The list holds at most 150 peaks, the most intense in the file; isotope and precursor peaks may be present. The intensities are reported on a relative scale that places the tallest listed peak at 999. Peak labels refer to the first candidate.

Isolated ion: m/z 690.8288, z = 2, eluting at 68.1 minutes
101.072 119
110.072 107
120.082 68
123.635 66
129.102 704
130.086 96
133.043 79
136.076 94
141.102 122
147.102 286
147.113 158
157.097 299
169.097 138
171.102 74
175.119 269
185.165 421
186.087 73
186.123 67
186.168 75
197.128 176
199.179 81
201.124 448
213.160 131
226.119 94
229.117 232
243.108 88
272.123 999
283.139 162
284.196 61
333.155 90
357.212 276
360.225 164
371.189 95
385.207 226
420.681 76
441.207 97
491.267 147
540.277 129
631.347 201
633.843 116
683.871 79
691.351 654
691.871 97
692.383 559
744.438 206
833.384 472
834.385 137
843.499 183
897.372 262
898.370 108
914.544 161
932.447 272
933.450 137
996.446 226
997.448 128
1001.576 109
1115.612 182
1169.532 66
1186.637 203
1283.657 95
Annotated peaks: 147.11 y1 | 360.23 y4 | 491.27 y5 | 420.68 y8++ | 897.37 y9 | 996.45 y10 | 157.10 b2 | 272.12 b3 | 385.21 b4 | 130.09 y1-NH3 | 833.38 y9-CH4SO | 932.45 y10-CH4SO | 129.10 a2 | 357.21 a4 | 834.39 y9-CH4SO isotope | 898.37 y9 isotope | 933.45 y10-CH4SO isotope | 997.45 y10 isotope
Sequences that fit: {"GVDIVGM[Oxidation]SDMGGVK": "98%"}
Modifications: oxidation on M7; Chemical formula: C56H97N15O21S2; Calculated monoisotopic mass: 1379.6425 Da; Mass error: +0.4 ppm; Matched intensity: 42%; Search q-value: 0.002; Source protein: Uncharacterized protein (CHLRE_05g233050v5, A8JG73); Taxon: Chlamydomonas reinhardtii; Precursor neutral mass: 1379.643 Da; Stretches of unproven order: G1-V2, M7-D9, G11-V13

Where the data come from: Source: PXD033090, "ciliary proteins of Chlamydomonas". Species sampled: Chlamydomonas reinhardtii. The sample: strain: 21gr (CC-1690, mt+); genotype: wild type; material: cilia. Proteins were digested with trypsin. Setup: Q Exactive HF, HCD.